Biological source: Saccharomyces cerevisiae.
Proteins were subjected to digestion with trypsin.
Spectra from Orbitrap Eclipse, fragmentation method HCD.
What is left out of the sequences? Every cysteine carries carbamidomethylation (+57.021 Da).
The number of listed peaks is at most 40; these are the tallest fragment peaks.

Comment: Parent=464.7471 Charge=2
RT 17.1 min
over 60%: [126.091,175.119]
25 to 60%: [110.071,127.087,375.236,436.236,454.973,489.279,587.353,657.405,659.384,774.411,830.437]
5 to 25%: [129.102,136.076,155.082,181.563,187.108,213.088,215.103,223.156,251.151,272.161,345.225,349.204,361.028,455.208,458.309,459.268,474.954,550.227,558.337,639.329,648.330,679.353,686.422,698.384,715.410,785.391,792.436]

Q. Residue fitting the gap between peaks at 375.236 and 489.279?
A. The residue matching the gap of 114.043 is asparagine (N), residue mass 114.043.

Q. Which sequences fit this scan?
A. GPDK[+42.0106]NSLR
Est. probability: 99%

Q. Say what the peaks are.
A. 175.12 is y1, 375.24 is y3, 489.28 is y4, 659.38 is y5, 774.41 is y6, 436.24 is y7++, 155.08 is b2, 127.09 is a2, 126.09 is immonium K(ac)-NH3

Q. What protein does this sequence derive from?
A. Protein LDB19 (LDB19, Q12502), residues 273 to 280.

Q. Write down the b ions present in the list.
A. b2.